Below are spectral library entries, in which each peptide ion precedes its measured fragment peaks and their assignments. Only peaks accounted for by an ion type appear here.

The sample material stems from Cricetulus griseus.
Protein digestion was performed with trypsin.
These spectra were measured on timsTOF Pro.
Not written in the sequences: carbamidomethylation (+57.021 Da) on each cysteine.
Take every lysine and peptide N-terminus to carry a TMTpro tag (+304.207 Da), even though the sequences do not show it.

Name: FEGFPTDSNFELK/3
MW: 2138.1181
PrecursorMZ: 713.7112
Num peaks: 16
120.08 890 immonium F
314.13 50 internal-PTD
451.32 326 y1
564.40 334 y2
581.33 103 b2
638.34 479 b3
662.28 27 internal-PTDSNF
675.44 58 y3-18
693.44 272 y3
757.42 507 a4
785.41 999 b4
840.51 107 y4
954.55 26 y5
983.51 67 b6
1098.54 41 b7
1446.69 59 b10
Certainty: secure, 99%

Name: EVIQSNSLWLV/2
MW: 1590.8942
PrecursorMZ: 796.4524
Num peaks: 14
159.09 999 immonium W
434.26 86 b1
533.33 176 b2
618.42 31 a3
646.41 401 b3
774.47 482 b4
843.49 48 b5-18
861.50 110 b5
975.55 50 b6
1044.57 456 b7-18
1062.57 401 b7
1157.65 52 b8-18
1175.66 164 b8
1361.74 323 b9
Certainty: secure, 99%